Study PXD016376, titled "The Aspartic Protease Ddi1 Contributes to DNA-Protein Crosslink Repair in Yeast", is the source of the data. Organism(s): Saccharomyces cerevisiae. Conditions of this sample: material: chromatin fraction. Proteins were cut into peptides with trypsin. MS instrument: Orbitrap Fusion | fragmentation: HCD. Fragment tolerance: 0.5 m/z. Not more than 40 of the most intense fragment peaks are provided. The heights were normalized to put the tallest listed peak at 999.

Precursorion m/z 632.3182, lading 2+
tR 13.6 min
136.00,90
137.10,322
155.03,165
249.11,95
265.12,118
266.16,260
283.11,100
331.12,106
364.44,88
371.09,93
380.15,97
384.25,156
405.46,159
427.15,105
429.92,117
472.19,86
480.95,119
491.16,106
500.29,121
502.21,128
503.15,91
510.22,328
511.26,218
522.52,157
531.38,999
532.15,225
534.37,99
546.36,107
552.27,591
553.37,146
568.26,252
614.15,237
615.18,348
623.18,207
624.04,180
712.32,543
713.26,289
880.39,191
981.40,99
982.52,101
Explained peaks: [(155.03, "y1 +K[Label:13C(6)15N(2)]"), (283.11, "y2 +Q"), (384.25, "y3 +T"), (552.27, "y5 +PA"), (531.38, "y9(2+)"), (712.32, "b6"), (880.39, "b8 +PA"), (981.40, "b9 +T"), (137.10, "y1-H2O"), (265.12, "y2-H2O"), (266.16, "y2-NH3"), (623.18, "parent-H2O(2+)"), (553.37, "y5 isotope"), (713.26, "b6 isotope")]
Candidate: SDLR[Label:13C(6)15N(4)]DDPATQK[Label:13C(6)15N(2)]
Assignment confidence: confident
Modifications: a heavy SILAC label on R4 and a heavy SILAC label on K11 | Chemical formula: C38[13C]12H84N10[15N]6O21 | Matched intensity: 52% | Backbone bonds with an ion: 5 of 10 | From protein: GTP-binding protein RHO5 (RHO5, P53879) | Position in protein: 158-168 | Protein's organism: Saccharomyces cerevisiae | Order not fixed by the main ion series: S1-D2, L3-D6, P7-A8